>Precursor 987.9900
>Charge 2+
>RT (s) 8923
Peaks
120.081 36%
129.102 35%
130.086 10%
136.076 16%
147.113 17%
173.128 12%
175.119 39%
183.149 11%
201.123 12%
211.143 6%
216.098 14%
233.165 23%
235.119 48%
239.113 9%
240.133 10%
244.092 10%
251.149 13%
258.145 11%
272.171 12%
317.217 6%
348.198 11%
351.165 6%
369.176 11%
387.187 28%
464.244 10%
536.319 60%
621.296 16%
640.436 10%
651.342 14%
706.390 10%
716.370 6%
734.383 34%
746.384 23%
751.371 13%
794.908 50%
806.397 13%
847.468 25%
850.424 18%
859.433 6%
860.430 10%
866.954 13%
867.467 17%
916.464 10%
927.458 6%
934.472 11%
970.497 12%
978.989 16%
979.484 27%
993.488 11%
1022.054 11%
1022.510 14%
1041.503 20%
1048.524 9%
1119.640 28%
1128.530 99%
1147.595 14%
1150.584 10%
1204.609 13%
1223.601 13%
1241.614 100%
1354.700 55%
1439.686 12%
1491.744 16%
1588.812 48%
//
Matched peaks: 175.119 (y1 +R), 536.319 (y4 +FLT), 651.342 (y5 +D), 927.458 (y7 +FE), 1041.503 (y8 +N), 1128.530 (y9 +S), 1241.614 (y10 +L), 1354.700 (y11 +L), 1491.744 (y12 +H), 746.384 (y12²⁺), 1588.812 (y13 +P), 794.908 (y13²⁺), 859.433 (y14²⁺ +E), 258.145 (b2 +KE), 387.187 (b3 +E), 621.296 (b5 +PH), 734.383 (b6 +L), 847.468 (b7 +L), 1439.686 (b12), 850.424 (b14²⁺ +FL), 1223.601 (y10-H2O), 240.133 (b2-H2O), 369.176 (b3-H2O), 716.370 (b6-H2O), 706.390 (a6), 978.989 (parent-H2O²⁺), 979.484 (parent-NH3²⁺), 173.128 (internal LS-CO), 201.123 (internal LS), 235.119 (internal PH), 251.149 (internal HL), 120.081 (imm F)
Best hit: KEEPHLLSNFEDFLTR - 90%
Modified residues: none | Formula: C89H135N23O28 | Protein's organism: Homo sapiens

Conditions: The biological material was derived from Homo sapiens. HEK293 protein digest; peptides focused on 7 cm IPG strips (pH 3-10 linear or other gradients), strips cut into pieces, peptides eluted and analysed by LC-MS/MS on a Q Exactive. Recorded for this sample: run type: fraction series; strain: HEK293; material: cells; dose: 250 µg peptide; fraction: 03. The peptides come from proteins digested with trypsin. Fragmentation type: HCD.